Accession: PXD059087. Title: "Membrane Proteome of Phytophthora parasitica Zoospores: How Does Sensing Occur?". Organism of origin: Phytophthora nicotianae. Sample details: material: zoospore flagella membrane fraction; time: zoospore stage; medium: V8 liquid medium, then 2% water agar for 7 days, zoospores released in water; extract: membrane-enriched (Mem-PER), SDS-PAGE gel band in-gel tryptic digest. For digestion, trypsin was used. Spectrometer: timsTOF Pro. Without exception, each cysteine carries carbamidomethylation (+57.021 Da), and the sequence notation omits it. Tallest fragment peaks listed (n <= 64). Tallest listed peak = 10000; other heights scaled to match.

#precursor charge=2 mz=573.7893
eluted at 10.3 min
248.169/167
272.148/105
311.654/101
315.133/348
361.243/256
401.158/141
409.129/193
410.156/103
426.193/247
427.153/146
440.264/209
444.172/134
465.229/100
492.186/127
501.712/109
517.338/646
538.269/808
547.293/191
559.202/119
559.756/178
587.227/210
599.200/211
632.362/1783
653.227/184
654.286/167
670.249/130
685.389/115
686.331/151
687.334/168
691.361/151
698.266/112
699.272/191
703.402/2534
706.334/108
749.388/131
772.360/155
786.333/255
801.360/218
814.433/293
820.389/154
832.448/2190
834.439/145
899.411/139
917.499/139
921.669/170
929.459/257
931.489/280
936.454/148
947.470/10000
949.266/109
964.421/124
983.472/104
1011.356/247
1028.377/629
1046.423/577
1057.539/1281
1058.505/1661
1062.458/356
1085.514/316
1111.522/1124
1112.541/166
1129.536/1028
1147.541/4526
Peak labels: 315.133 b3, 361.243 y3, 427.153 b4-17, 444.172 b4, 465.229 y9-18^2, 517.338 y5, 538.269 y10^2, 632.362 y6, 685.389 y7-18, 703.402 y7, 786.333 b8, 814.433 y8-18, 832.448 y8, 899.411 b9, 929.459 y9-18, 947.470 y9, 1058.505 y10-17
Sequences that fit: {"AQDEADGVITK": "99%"}
PTMs: none
Intensity explained: 58%
Cleavages seen: 8 of 10
Neutral mass: 1145.564 Da